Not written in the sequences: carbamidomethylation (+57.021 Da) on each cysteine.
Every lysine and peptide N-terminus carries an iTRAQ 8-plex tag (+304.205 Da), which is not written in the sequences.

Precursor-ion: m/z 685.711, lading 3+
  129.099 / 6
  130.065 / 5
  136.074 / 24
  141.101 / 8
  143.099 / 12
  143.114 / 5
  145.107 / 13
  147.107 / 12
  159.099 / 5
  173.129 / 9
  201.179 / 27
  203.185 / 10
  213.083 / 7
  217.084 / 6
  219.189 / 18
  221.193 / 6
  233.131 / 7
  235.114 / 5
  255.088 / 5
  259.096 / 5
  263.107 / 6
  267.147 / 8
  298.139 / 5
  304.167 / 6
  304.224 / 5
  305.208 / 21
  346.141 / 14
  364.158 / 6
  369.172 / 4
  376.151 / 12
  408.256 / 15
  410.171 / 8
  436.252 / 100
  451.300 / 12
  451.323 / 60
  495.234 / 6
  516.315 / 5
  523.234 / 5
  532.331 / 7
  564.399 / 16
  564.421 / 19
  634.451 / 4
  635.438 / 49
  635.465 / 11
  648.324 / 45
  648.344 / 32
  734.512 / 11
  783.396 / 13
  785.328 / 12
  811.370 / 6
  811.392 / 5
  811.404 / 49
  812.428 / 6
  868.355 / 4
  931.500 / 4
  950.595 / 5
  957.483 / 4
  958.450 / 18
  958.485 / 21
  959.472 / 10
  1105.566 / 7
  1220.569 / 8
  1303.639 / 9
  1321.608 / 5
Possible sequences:
- MPDYFFDTVALK [0.99]
PTMs: only the fixed ones
Chemical formula: C83[13C]14H147N19[15N]2O25S
Backbone bonds with an ion: 10 of 11
Neutral mass: 2054.111 Da
Stretches of unproven order: P2-D3
Labelled peaks: 136.074 immonium Y; 217.084 int DT; 376.151 int PDY; 408.256 a1; 410.171 int FFD; 436.252 b1; 451.323 y1; 564.399 y2; 635.438 y3; 648.324 b3; 734.512 y4; 783.396 a4; 811.392 b4; 950.595 y6; 958.450 b5; 1220.569 b7; 1321.608 b8

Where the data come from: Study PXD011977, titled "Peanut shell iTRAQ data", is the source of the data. The biological material was derived from Arachis hypogaea. Sample conditions: run type: fraction series; material: shell; extract: high-pH reversed-phase peptide fraction; itraq channels: mixed treatment conditions. Cleavage enzyme: trypsin. The mass spectrometer was TripleTOF 5600.